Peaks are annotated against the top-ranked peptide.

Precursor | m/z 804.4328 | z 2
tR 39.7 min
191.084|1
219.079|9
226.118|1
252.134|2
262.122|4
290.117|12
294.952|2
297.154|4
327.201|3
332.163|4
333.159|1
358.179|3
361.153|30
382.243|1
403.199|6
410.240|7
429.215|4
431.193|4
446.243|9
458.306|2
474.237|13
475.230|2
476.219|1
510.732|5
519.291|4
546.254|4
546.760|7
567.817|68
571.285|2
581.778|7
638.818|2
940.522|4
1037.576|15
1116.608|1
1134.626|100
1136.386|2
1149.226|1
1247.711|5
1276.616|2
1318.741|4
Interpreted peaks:
458.306  y4
940.522  y9
1037.576  y10 +P
519.291  y10++
1134.626  y11 +P
567.817  y11++
1247.711  y12 +L
1318.741  y13 +A
219.079  b2 +M(ox)A
290.117  b3 +A
361.153  b4 +A
474.237  b5 +L
571.285  b6 +P
1116.608  y11-H2O
226.118  b3-CH4SO
297.154  b4-CH4SO
410.240  b5-CH4SO
191.084  a2
262.122  a3
333.159  a4
446.243  a5
252.134  PPG internal
327.201  AAAL internal
Likeliest peptide: M(ox)AAALPPGPAQEAIVR
Estimated probability: 90%
Chemical formula: C70H118N20O21S
Calculated mass: 1606.8501 Da
Measured neutral mass: 1606.851 Da
Order taken from the database: M1-A2, G8-E12, A13-R16

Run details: Organism of origin: Homo sapiens. Fragmentation mode: HCD.